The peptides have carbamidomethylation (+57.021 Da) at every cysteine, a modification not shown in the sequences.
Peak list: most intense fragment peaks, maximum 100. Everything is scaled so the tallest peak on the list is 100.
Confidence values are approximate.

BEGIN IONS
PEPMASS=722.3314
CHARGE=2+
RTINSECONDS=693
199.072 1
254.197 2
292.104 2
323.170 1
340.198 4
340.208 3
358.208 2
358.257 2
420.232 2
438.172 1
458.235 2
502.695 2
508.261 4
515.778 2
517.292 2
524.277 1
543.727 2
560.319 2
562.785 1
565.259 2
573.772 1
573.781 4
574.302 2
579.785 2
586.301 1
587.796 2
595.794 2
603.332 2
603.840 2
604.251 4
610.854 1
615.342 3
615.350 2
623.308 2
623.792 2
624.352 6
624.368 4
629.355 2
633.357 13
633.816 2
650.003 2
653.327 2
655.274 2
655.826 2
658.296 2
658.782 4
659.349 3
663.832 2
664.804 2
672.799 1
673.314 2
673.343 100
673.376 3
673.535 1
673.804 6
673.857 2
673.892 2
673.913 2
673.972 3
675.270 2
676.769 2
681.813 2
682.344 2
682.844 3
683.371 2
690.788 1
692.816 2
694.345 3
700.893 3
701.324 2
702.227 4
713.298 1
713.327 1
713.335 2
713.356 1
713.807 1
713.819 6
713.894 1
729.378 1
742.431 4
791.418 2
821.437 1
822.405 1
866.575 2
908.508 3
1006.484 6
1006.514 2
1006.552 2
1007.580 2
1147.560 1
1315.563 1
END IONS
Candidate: KAAS(ph)PS(ph)PQSVRR [very likely, 85%]
Formula: C53H96N20O23P2 | Calculated mass: 1442.6432 Da | Precursor mass error: +3.5 ppm | Bonds covered: 3 of 11 | From protein: Serine/arginine repetitive matrix protein 1 (SRRM1, Q8IYB3) | Location: 735-746 | Measured neutral mass: 1442.648 Da
Labelled peaks:
340.198 → b4-98
438.172 → b4
573.772 → y10-98^2+
604.251 → b6-98
673.343 → precursor-98^2+
702.227 → b6
713.327 → precursor-18^2+
713.819 → precursor-17^2+
742.431 → y6
908.508 → y8-98
1006.484 → y8
1315.563 → y11

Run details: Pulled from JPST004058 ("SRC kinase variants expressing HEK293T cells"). Organism(s): Homo sapiens. Digestion: trypsin.